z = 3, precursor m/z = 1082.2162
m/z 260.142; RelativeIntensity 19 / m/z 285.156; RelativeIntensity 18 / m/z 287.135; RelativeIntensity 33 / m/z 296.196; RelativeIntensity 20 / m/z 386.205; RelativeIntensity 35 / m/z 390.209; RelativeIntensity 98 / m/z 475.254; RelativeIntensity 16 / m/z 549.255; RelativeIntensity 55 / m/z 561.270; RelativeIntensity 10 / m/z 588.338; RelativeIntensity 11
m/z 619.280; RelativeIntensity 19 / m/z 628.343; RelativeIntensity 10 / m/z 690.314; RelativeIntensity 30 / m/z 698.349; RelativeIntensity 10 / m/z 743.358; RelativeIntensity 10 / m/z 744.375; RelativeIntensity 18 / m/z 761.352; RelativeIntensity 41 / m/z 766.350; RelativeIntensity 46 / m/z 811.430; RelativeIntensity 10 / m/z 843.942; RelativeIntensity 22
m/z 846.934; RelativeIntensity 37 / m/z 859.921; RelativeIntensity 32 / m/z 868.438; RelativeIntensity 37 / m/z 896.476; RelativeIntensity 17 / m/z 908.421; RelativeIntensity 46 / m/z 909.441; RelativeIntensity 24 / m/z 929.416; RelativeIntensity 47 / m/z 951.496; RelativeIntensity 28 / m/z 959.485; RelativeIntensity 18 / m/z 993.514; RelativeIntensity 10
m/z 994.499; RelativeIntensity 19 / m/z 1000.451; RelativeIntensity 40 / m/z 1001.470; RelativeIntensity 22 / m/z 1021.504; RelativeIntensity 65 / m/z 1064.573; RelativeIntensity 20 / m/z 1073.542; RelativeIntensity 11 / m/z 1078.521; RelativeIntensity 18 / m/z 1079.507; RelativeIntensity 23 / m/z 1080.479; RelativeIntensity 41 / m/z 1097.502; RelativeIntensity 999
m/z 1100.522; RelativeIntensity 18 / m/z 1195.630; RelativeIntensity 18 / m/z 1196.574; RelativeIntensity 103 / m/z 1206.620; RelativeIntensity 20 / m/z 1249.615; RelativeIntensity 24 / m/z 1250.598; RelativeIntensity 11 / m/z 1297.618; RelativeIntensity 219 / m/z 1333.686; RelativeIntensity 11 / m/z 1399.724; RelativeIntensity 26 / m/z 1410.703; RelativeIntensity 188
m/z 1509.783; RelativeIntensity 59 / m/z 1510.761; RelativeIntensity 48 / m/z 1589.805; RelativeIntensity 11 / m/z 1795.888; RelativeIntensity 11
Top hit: unidentified
Neutral mass: 3243.627 Da

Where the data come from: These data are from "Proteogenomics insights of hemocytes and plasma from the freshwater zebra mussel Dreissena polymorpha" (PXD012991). The sample comes from Dreissena polymorpha. The enzyme used for digestion was trypsin. The instrument was Q Exactive.